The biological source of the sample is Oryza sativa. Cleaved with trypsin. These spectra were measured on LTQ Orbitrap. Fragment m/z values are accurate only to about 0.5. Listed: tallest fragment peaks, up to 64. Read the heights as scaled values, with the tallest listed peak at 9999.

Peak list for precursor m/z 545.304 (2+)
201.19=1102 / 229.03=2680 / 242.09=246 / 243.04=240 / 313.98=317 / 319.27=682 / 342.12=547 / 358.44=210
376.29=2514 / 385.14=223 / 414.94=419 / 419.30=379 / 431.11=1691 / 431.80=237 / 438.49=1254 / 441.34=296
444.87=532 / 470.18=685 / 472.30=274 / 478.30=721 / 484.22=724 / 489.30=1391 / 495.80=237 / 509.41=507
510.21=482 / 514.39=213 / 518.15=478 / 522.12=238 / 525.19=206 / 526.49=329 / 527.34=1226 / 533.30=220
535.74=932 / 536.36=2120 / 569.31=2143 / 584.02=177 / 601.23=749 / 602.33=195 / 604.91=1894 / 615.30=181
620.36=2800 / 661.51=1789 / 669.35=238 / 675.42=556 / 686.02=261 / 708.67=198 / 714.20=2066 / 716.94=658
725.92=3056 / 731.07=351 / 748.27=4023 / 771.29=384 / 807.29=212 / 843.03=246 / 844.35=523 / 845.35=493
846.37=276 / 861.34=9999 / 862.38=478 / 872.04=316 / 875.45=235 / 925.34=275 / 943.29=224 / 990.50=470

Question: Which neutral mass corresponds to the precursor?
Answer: Taking the proton mass 1.00728 off the m/z and then multiplying by 2 gives 1088.593 Da.

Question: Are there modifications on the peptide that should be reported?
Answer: None to report.

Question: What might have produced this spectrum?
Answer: VELQMLGTAK
How sure: confident, 99%
Other possibilities: none in contention

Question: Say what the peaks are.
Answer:
m/z 201.19: a2+ or y2-NH3+
m/z 229.03: b2+
m/z 319.27: y3+
m/z 342.12: b3+
m/z 376.29: y4+
m/z 431.11: y8++
m/z 470.18: b4+
m/z 472.30: y5-NH3+
m/z 489.30: y5+
m/z 536.36: prec-H2O++
m/z 601.23: b5+
m/z 620.36: y6+
m/z 714.20: b6+
m/z 748.27: y7+
m/z 771.29: b7+
m/z 861.34: y8+
m/z 862.38: y8+ iso1
m/z 925.34: b9-H2O+
m/z 943.29: b9+
m/z 990.50: y9+

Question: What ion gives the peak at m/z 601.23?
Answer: The ion b5+ gives the peak at m/z 601.23; it corresponds to the first 5 residues (VELQM), charge 1+.

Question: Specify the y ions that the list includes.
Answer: y3, y4, y5, y6, y7, y8 and y9.

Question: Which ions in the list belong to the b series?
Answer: b2, b3, b4, b5, b6, b7 and b9.